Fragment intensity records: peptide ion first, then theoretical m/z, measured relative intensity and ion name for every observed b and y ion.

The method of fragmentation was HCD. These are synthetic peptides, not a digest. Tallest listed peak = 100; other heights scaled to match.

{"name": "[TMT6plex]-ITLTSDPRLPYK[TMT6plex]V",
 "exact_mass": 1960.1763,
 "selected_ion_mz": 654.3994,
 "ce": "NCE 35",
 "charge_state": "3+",
 "mz": [343.254, 444.302, 551.353, 557.386, 658.434, 735.460, 848.544, 860.493],
 "int": [4, 3, 100, 2, 1, 3, 2, 19],
 "assignment": ["b1", "b2", "y7^2", "b3", "b4", "y4", "y5", "b6"]}

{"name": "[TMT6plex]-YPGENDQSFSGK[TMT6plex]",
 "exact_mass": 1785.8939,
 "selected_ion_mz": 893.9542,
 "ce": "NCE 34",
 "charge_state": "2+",
 "mz": [376.276, 393.234, 433.297, 490.286, 520.329, 547.308, 667.398, 676.350, 697.841, 754.430, 790.393, 882.488, 905.420, 997.515, 1033.479, 1111.558, 1240.601, 1297.622, 1394.675],
 "int": [9, 100, 17, 2, 21, 4, 11, 6, 23, 13, 2, 17, 13, 4, 2, 4, 2, 2, 17],
 "assignment": ["y1", "b1", "y2", "b2", "y3", "b3", "y4", "b4", "y11^2", "y5", "b5", "y6", "b6", "y7", "b7", "y8", "y9", "y10", "y11"]}

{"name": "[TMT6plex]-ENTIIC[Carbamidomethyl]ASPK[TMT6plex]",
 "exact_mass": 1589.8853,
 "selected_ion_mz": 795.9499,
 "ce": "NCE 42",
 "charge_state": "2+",
 "mz": [359.213, 376.276, 473.256, 473.328, 560.361, 574.303, 631.398, 687.387, 791.428, 800.472, 904.512, 960.502, 1031.539, 1118.571],
 "int": [44, 34, 42, 100, 24, 94, 14, 60, 16, 27, 10, 14, 8, 4],
 "assignment": ["b1", "y1", "b2", "y2", "y3", "b3", "y4", "b4", "y5", "b5", "y6", "b6", "b7", "b8"]}

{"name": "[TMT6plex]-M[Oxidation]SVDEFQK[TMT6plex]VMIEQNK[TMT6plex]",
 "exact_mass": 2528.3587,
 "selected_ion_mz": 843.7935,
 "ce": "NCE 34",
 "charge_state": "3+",
 "mz": [376.276, 377.206, 464.238, 490.319, 563.306, 618.377, 678.333, 720.384, 724.439, 747.420, 769.918, 788.468, 835.438, 860.504, 862.003, 891.980, 926.524, 956.502, 984.037, 991.544, 1033.571, 1077.088, 1090.613],
 "int": [89, 16, 5, 47, 5, 74, 16, 26, 32, 100, 21, 21, 32, 79, 26, 11, 58, 11, 16, 63, 26, 26, 21],
 "assignment": ["y1", "b1", "b2", "y2", "b3", "y3", "b4", "b8^2", "y8^2", "y4", "b9^2", "y9^2", "b10^2", "y5", "y10^2", "b11^2", "y11^2", "b12^2", "y12^2", "y6", "y13^2", "y14^2", "y7"]}